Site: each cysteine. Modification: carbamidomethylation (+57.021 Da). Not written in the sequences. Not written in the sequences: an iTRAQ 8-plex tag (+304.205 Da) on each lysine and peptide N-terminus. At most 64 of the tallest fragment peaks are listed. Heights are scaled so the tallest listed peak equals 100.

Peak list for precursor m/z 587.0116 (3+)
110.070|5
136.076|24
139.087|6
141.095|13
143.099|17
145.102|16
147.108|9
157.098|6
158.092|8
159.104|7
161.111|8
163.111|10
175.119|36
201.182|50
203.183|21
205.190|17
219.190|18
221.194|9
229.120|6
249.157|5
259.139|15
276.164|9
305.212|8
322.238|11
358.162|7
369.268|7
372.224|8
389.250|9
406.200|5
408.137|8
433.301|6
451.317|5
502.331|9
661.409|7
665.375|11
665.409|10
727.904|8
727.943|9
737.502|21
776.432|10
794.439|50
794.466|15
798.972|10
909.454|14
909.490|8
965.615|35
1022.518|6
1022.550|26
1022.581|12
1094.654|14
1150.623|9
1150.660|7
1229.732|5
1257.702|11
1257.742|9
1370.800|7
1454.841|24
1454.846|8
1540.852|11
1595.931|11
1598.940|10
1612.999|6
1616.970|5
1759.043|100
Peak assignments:
m/z 136.076: immonium Y
m/z 158.092: y1-NH3+
m/z 175.119: y1+
m/z 259.139: y2-NH3+
m/z 276.164: y2+
m/z 305.212: intact tag
m/z 372.224: y3-NH3+
m/z 389.250: y3+
m/z 408.137: int DEY
m/z 502.331: y4+
m/z 665.409: y5+
m/z 737.502: b1+
m/z 776.432: y6-H2O+
m/z 794.439: y6+
m/z 909.454: y7+
m/z 965.615: b3+
m/z 1022.550: y8+
m/z 1094.654: b4+
m/z 1229.732: a5+
m/z 1257.742: b5+
m/z 1370.800: b6+
m/z 1759.043: precursor+
Top hit: KLDEYLLTR
Confidence in the match: 99%
Modifications: only the fixed ones
Chemical formula: C66[13C]14H135N19[15N]2O22
Error: -21.1 ppm
Intensity explained: 49%
Bonds covered: 8 of 8
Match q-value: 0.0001
Precursor neutral mass: 1758.013 Da
Stretches of unproven order: none

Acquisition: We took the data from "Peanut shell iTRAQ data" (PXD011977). The sample was sourced from Arachis hypogaea. Proteolysis: trypsin. The mass spectrometer used for acquisition was TripleTOF 5600.